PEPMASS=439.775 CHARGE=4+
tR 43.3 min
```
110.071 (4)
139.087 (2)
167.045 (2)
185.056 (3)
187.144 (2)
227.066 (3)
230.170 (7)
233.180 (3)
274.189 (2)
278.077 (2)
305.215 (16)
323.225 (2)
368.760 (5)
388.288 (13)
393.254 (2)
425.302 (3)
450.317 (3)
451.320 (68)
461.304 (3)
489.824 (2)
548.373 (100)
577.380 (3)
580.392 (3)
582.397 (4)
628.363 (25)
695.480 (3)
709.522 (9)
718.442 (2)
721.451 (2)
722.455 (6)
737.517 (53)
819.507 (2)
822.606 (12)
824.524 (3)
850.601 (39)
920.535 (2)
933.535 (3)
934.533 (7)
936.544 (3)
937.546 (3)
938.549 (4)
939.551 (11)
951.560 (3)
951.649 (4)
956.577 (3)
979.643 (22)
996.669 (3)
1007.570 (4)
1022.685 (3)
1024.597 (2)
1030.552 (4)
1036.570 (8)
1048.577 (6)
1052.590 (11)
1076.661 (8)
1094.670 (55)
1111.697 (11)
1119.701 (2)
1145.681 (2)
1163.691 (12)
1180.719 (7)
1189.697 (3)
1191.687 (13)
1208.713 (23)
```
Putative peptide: [+304.2071]-K[+304.2071]LEDNPK[+304.2071] (firm)
Mods: a TMTpro tag on the N-terminus, a TMTpro tag on K1 and a TMTpro tag on K7; Share of listed intensity explained: 66%; Cleavages seen: 6 of 6; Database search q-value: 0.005; Order taken from the database: none
Marked peaks:
  548.373 y2
  451.320 y1
  1094.670 b4
  737.517 b1
  850.601 b2
  1208.713 b5
  979.643 b3
  305.215 tag ion
  1191.687 b5-NH3
  822.606 a2
  709.522 a1
  1076.661 b4-H2O
  1180.719 a5
  951.649 a3

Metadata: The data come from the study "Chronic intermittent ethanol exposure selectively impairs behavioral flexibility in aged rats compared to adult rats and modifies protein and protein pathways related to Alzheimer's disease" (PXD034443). Material from Rattus norvegicus was analysed. Sample details: material: hippocampus; time: young adult (8 weeks old at start); tmt mix: ethanol gavage and water gavage rats; fraction: 8. enzyme=trypsin. Recorded on Q Exactive HF.